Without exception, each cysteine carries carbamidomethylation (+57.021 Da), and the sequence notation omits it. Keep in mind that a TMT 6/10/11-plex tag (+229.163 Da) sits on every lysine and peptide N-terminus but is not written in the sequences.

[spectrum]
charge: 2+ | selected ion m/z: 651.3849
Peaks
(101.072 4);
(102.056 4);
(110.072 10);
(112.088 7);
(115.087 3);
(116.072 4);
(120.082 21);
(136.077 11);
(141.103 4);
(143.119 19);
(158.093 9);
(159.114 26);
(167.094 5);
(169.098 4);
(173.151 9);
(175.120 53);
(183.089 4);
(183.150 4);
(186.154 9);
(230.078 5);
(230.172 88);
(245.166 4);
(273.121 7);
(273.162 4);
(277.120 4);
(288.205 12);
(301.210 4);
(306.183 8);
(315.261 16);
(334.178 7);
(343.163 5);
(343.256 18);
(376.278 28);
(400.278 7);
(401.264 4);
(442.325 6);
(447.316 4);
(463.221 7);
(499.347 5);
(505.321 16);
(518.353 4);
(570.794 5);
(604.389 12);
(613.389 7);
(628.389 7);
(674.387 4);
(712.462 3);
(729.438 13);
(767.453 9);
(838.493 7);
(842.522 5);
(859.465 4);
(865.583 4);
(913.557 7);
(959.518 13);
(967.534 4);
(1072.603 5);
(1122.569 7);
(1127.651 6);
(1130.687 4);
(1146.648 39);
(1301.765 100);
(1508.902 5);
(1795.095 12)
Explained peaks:
y1 +R 175.120
y6 674.387
y9 +GVE 959.518
b1 +L 343.256
b2 +G 400.278
b3 +V 499.347
b4 +E 628.389
b5 +T 729.438
b6 +I 842.522
b7 +A 913.557
b9 +VD 1127.651
y1-NH3 158.093
y2-NH3 273.121
a1 315.261
p 1301.765
imm. E 102.056
imm. R-NH3 112.088
tag ion 230.172
Leading candidate: LGVETIAVDR
Estimated confidence: confident
Chemical formula: C54[13C]4H101N14[15N]O18
Explained intensity: 49%
Bonds covered: 8 of 9
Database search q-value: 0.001
From protein: Formate-dependent phosphoribosylglycinamide formyltransferase (purT, Q0KAH8)
Protein positions: 34-43
Species: Cupriavidus necator
Precursor neutral mass: 1300.755 Da

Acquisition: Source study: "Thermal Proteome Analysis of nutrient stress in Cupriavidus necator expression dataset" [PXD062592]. Source species: Cupriavidus necator H16. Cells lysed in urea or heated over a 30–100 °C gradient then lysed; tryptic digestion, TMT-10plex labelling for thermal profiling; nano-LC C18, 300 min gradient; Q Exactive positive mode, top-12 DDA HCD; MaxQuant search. The sample: strain: H16; material: cells. Enzymatic digestion was performed using trypsin. The peptides were measured on Q Exactive. Note that fragments of known charge are reported as if singly charged.